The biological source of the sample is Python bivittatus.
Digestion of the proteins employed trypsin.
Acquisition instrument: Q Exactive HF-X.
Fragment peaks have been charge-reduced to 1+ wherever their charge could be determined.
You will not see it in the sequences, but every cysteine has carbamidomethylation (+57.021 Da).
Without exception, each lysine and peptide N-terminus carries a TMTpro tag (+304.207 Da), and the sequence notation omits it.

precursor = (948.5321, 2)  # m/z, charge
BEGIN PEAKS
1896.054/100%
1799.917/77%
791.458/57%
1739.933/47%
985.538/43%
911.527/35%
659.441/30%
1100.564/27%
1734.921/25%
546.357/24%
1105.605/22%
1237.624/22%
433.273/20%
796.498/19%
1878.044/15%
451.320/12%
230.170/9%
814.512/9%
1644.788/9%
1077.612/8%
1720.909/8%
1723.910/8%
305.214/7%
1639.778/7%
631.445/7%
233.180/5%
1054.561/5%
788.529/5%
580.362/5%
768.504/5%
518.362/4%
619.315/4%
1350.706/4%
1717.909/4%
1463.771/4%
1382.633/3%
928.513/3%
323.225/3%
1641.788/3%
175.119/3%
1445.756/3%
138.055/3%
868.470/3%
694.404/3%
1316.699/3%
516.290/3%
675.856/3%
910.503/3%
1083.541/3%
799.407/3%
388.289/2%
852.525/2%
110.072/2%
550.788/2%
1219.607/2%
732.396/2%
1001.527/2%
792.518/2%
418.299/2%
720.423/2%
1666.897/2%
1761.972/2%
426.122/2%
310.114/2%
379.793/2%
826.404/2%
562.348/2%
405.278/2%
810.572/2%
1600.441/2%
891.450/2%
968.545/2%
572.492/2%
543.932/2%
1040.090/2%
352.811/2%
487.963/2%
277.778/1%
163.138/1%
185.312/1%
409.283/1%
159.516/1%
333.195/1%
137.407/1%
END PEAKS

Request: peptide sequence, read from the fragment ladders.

Precursor m/z = 948.5321, charge = 2+, neutral mass = 1895.050 Da.

From a start of water plus a proton (19.018), the y ions read from the C-terminal end:
y1 451.320: +432.302 = K(+304.21)
y2 580.362: +129.042 = E
y3 694.404: +114.042 = N
y4 791.458: +97.054 = P
y5 928.513: +137.055 = H
y6 985.538: +57.025 = G
y7 1100.564: +115.026 = a mass that would fit D
y8 1237.624: +137.060 = H
y9 1350.706: +113.082 = L/I
The whole peptide (MH+) lies 545.35 above the last y ion, matching possibly L/I + Q, after taking off the terminal +304.21 (order not shown)

Start at 1.007 (a proton) and follow the b series from the N-terminus:
b1 433.273: +432.266 = Q with the terminal +304.21
b2 546.357: +113.084 = L/I
b3 659.441: +113.084 = L/I
b4 796.498: +137.057 = H
b5 911.527: +115.029 = a mass that would fit D
b6 968.545: +57.018 = G
b7 1105.605: +137.060 = H
b9 1316.699: +211.094 = possibly N + P (order not shown)
b10 1445.756: +129.057 = E
Final b -> MH+ less water: 432.29 = K(+304.21)

These steps get as far as QLLH<115.029>GHPNEK, leaving the gaps open. Mass does not tell L from I, so L stands for either.

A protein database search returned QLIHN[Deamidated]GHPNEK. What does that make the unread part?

Gap 115.029 -> N[Deamidated] (115.027)
The whole peptide comes to 1895.051 Da, against 1895.050 measured.

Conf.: very high, 99%
Ions assigned:
mz,ion
110.072,Imm-H
305.214,cleaved tag
310.114,internal HN[Deamidated]G
405.278,a(1)
433.273,b(1)
451.320,y(1)
518.362,a(2)
546.357,b(2)
550.788,y(7)++
562.348,y(2)-H2O
580.362,y(2)
619.315,y(8)++
631.445,a(3)
659.441,b(3)
675.856,y(9)++
694.404,y(3)
732.396,y(10)++
768.504,a(4)
791.458,y(4)
796.498,b(4)
910.503,y(5)-H2O
911.527,b(5)
928.513,y(5)
968.545,b(6)
985.538,y(6)
1077.612,a(7)
1083.541,y(7)-NH3
1100.564,y(7)
1105.605,b(7)
1219.607,y(8)-H2O
1237.624,y(8)
1316.699,b(9)
1350.706,y(9)
1445.756,b(10)
1896.054,precursor